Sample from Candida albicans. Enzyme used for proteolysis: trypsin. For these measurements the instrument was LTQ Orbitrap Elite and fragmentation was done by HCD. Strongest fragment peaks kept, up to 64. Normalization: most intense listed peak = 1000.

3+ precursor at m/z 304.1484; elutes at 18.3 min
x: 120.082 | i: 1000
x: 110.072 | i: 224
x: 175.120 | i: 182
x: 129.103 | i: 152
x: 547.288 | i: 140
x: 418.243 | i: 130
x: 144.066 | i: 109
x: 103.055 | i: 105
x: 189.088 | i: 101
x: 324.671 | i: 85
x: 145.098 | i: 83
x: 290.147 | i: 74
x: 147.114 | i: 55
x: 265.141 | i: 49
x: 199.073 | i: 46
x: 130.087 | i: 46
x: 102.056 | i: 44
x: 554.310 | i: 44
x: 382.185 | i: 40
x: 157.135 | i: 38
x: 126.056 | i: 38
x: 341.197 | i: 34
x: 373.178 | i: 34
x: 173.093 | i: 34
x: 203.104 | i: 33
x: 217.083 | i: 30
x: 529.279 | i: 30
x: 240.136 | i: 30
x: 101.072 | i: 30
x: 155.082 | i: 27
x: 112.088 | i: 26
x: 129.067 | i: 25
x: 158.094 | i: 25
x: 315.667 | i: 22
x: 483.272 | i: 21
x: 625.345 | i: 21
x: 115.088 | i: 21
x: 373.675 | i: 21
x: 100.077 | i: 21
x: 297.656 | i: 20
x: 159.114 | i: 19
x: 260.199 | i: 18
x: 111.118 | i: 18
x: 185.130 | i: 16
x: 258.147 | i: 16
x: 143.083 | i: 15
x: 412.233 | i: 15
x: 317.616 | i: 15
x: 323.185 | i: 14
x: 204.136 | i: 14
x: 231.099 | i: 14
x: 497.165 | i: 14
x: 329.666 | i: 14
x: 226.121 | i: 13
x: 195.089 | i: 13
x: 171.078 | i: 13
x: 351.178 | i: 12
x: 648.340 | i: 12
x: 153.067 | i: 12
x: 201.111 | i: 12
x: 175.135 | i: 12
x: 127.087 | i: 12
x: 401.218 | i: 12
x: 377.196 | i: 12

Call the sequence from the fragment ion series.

Precursor m/z = 304.1484, charge = 3+, neutral mass = 909.423 Da.

y ions in order from the C-terminus, measured from water plus a proton (19.018):
y1 175.120: +156.102 = R
y2 290.147: +115.027 = D
y3 418.243: +128.096 = K
y4 547.288: +129.045 = E
y5 648.340: +101.052 = T
From: last y ion; to: whole peptide (MH+); difference: 262.09 = a gap consistent with D + F, or M + M

What the steps support is {262.09}TEKDR; they leave the rest open.

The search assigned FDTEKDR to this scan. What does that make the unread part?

FD accounts for the 262.09 gap (calc. 262.095).
Whole peptide: calculated 909.419 Da, measured 909.423.

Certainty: 0.99
Ions assigned:
ion	m/z
imm F	120.082
y1	175.120
y4	547.288
y3	418.243
int. DT-CO	189.088
y5^2+	324.671
y2	290.147
y4-H2O^2+	265.141
int. DT-H2O	199.073
imm E	102.056
y6^2+	382.185
y6-H2O^2+	373.178
int. TE-CO	203.104
int. DT	217.083
y4-H2O	529.279
int. EK-H2O	240.136
imm R-NH3	112.088
y1-NH3	158.094
y5-H2O^2+	315.667
y6-NH3^2+	373.675
int. EK	258.147
int. TE	231.099
y5	648.340
y3-NH3^2+	201.111
y3-NH3	401.218